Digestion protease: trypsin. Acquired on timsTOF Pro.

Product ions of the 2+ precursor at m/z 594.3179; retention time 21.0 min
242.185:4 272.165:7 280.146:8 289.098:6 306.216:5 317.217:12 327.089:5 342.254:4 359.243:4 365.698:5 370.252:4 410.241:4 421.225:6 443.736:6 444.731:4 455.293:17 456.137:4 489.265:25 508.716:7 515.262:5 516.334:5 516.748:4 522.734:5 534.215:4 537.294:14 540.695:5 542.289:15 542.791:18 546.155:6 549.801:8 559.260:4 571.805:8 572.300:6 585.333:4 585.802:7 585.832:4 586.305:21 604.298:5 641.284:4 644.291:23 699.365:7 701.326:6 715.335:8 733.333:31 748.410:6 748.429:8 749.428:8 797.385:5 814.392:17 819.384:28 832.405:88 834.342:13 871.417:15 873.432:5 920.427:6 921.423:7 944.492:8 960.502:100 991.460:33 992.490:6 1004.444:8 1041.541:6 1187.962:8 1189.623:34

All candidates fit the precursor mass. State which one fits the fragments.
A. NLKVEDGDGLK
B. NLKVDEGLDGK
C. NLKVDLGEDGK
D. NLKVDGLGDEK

A, which is NLKVEDGDGLK. In terms of matched b and y ions, the counts are 10 for A, 8 for B, 6 for C and 6 for D.

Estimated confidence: very strong, 99%
Fragment annotation: 317.22 y3 | 489.27 y5 | 604.30 y6 | 733.33 y7 | 832.41 y8 | 960.50 y9 | 537.29 y10(2+) | 455.29 b4 | 699.37 b6 | 871.42 b8 | 242.19 y2-H2O | 715.34 y7-H2O | 814.39 y8-H2O | 585.80 precursor-NH3(2+)